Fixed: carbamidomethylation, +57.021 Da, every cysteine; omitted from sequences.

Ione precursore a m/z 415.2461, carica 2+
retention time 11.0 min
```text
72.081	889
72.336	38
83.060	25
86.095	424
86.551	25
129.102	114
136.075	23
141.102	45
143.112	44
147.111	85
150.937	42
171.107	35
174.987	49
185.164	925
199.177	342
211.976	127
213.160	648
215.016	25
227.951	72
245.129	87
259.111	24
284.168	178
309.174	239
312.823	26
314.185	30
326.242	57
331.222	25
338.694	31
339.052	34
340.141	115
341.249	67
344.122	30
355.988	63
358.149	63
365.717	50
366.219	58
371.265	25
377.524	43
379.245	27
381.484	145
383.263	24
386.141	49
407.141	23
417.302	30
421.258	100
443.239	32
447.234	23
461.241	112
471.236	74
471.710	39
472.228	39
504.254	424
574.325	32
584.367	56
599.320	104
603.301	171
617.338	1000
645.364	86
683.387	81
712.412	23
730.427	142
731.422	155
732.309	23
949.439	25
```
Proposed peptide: VLLGYHK 99%
PTMs: none
Calculated monoisotopic mass: 828.4858 Da
Organism: Equus caballus
Stretches of unproven order: none
Annotated peaks:
72.081 immonium V
86.095 immonium L/I
129.102 y1-H2O+
136.075 immonium Y
147.111 y1+
185.164 a2+
213.160 b2+
284.168 y2+
309.174 y5++
326.242 b3+
358.149 int(GYH)
365.717 y6++
383.263 b4+
447.234 y3+
471.236 int(LGYH)
504.254 y4+
617.338 y5+
683.387 b6+
730.427 y6+

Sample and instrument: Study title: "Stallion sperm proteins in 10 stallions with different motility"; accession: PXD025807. The specimen is from Equus caballus. The sample: material: spermatozoa; method: reversed-phase UHPLC, positive ESI, Q-TOF, auto MS/MS, label-free. The enzyme used for digestion was trypsin. MS/MS fragmentation: CID.